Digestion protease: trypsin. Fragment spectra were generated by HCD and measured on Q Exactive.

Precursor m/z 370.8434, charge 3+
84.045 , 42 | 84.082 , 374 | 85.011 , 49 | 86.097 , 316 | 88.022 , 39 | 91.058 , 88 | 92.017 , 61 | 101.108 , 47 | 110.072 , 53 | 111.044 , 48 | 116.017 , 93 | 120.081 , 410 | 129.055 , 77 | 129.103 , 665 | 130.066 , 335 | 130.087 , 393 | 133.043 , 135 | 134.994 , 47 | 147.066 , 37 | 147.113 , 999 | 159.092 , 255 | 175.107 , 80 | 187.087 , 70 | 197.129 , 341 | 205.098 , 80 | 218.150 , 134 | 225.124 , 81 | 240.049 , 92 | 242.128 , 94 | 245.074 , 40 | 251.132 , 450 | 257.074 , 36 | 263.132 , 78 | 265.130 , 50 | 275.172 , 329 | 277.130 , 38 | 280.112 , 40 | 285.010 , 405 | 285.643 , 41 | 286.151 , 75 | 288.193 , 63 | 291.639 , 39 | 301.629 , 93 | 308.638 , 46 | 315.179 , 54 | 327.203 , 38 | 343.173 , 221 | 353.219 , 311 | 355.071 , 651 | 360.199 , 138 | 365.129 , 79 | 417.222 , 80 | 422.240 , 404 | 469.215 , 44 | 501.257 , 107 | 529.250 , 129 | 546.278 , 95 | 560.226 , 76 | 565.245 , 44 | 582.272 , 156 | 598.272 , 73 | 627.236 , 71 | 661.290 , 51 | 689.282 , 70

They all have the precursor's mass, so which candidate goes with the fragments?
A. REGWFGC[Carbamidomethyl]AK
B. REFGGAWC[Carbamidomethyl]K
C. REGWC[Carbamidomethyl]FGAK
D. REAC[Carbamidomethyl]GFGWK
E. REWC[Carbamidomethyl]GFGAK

REGWC[Carbamidomethyl]FGAK, labeled C.

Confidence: 99%
Fragment assignments: 84.045 is E-H2O immonium; 84.082 is K-NH3 immonium; 101.108 is K immonium; 120.081 is F immonium; 129.103 is y1-H2O; 130.087 is y1-NH3; 133.043 is C(cam) immonium; 147.113 is y1; 159.092 is W immonium; 218.150 is y2; 265.130 is b4^2+; 275.172 is y3; 286.151 is b2; 291.639 is y5^2+; 315.179 is a3; 343.173 is b3; 365.129 is internal C[Carbamidomethyl]FG; 422.240 is y4; 501.257 is a4; 529.250 is b4; 565.245 is y5-NH3; 582.272 is y5; 661.290 is a5; 689.282 is b5